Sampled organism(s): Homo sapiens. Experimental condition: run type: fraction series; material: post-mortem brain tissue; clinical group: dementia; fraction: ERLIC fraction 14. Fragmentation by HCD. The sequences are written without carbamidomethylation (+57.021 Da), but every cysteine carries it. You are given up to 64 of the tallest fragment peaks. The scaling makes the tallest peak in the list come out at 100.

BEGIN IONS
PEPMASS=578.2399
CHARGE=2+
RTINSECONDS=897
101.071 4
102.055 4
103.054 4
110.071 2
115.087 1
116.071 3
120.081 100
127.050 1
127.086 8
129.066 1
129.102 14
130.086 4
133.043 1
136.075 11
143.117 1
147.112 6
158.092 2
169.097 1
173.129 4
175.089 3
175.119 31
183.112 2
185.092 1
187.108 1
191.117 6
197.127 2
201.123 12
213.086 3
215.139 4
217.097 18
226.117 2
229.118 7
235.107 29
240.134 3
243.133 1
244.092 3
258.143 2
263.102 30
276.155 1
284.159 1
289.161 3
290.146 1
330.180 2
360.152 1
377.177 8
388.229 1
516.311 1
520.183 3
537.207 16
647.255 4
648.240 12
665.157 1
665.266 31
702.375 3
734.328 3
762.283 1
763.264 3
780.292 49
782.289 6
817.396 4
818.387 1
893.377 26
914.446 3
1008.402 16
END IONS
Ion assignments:
175.119  y1 +R
290.146  y2 +D
377.177  y3 +S
537.207  y4 +C
665.266  y5 +Q
780.292  y6 +D
893.377  y7 +I
1008.402  y8 +D
263.102  b2 +FD
158.092  y1-NH3
360.152  y3-NH3
520.183  y4-NH3
647.255  y5-H2O
648.240  y5-NH3
763.264  y6-NH3
235.107  a2
201.123  internal DI-CO
229.118  internal DI
244.092  internal DQ
101.071  imm(Q)
120.081  imm(F)
133.043  imm(C(cam))
Peptide call: FDIDQCSDR
Assignment confidence: 99%
Formula: C46H70N14O19S
Mass error: -0.9 ppm
Share of listed intensity explained: 73%
Backbone bonds with an ion: 8 of 8
Protein: 3-mercaptopyruvate sulfurtransferase (MPST, P25325)
Taxon: Homo sapiens
Order taken from the database: none